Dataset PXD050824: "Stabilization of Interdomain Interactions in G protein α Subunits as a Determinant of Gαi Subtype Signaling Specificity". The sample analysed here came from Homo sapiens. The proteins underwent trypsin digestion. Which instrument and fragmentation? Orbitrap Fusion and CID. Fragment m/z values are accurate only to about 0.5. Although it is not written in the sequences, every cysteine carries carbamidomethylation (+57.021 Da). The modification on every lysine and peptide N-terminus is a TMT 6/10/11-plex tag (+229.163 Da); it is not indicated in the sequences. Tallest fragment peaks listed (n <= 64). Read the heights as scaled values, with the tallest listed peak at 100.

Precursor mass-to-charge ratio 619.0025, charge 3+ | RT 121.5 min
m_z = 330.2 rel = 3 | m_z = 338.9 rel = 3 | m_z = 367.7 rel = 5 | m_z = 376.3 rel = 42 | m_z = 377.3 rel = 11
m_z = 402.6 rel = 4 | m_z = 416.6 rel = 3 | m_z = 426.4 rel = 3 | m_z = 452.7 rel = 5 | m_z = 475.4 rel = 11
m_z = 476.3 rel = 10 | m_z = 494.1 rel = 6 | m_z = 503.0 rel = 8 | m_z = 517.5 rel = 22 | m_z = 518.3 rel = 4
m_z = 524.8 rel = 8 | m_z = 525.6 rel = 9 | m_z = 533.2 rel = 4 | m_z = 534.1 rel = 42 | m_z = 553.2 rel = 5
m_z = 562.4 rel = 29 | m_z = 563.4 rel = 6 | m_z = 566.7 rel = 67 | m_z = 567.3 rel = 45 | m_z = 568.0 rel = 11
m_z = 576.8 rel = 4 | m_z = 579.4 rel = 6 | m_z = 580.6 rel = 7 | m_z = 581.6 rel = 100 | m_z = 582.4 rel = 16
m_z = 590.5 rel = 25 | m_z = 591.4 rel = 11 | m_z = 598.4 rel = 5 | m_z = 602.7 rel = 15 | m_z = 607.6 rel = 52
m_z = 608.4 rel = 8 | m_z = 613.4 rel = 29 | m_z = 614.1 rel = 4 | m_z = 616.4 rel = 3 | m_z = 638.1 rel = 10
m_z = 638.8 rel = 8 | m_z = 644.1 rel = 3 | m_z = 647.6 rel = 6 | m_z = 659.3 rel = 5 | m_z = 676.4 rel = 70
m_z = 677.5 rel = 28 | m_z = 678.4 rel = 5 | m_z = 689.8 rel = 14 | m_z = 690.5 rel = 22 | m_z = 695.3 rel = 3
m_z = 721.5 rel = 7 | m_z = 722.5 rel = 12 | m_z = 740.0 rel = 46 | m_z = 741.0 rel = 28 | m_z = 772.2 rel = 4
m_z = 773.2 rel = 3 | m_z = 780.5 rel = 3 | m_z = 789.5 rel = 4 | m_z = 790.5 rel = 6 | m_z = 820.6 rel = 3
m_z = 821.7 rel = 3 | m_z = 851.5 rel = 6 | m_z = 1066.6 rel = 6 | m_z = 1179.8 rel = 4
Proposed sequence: NLCYANTINWK
Match confidence: 99%
Formula: C78[13C]8H133N19[15N]2O22S
Share of listed intensity explained: 44%
Bond coverage: 6 of 10
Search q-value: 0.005
Source protein: Epidermal growth factor receptor (EGFR, P00533)
Location: 468-478
Order not fixed by the main ion series: N1-Y4, N6-T7
Fragment ions:
338.9,y3++
376.3,y1
377.3,y1 isotope
426.4,b5++
503.0,y6++
524.8,b7-H2O++
534.1,b7++
562.4,y2
563.4,y2 isotope
581.6,b8-H2O++
590.5,b8++
613.4,parent-H2O+++
676.4,y3
677.5,y3 isotope
780.5,b4
789.5,y4
851.5,b5
1066.6,b7
1179.8,b8